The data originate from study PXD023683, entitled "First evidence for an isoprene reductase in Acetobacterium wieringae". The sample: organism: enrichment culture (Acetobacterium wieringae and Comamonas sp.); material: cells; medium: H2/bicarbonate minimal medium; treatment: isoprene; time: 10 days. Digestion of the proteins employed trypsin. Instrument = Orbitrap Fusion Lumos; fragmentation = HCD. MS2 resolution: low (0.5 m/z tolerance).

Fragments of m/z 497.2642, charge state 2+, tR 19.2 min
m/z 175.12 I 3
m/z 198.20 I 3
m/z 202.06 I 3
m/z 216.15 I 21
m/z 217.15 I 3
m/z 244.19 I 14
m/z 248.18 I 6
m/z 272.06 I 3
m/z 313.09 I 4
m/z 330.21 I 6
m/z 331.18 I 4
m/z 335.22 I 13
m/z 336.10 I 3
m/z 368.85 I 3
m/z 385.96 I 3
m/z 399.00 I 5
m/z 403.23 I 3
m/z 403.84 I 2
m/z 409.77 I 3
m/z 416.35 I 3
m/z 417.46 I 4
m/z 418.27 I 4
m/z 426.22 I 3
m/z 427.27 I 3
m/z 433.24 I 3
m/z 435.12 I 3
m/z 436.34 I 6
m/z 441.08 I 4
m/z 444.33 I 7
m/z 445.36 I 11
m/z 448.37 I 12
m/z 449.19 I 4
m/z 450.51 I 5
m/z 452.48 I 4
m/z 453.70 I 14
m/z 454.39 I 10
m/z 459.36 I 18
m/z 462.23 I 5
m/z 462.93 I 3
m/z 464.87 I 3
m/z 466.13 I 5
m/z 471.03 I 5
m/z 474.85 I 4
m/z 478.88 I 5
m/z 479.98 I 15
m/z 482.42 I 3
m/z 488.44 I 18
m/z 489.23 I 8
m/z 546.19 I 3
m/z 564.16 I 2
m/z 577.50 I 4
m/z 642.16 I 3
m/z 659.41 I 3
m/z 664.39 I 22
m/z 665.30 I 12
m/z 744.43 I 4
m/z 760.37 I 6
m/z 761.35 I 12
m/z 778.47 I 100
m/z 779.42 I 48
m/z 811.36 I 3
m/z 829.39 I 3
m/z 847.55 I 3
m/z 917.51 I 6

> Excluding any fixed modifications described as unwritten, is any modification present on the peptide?
None.

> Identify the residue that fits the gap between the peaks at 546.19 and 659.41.
Measured gap 113.22 versus residue mass 113.08: a match to leucine or isoleucine (L/I).

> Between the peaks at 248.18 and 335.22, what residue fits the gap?
Subtraction gives 87.04, which matches the residue mass of serine (S) (87.03).

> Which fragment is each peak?
248.18: y2, 335.22: y3, 448.37: y4, 664.39: y6, 778.47: y7, 453.70: y8 2+, 216.15: b2, 330.21: b3, 546.19: b5, 659.41: b6, 847.55: b8, 760.37: y7-H2O, 761.35: y7-NH3, 198.20: b2-H2O, 313.09: b3-NH3, 829.39: b8-H2O, 488.44: prec-H2O 2+, 449.19: y4 isotope, 665.30: y6 isotope, 779.42: y7 isotope

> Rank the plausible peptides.
1. SKNSEISTK (confident)

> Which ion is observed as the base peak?
The signal at m/z 778.47 is annotated y7: the last 7 residues (NSEISTK), charge 1+.

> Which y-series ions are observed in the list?
y2, y3, y4, y6, y7 and y8.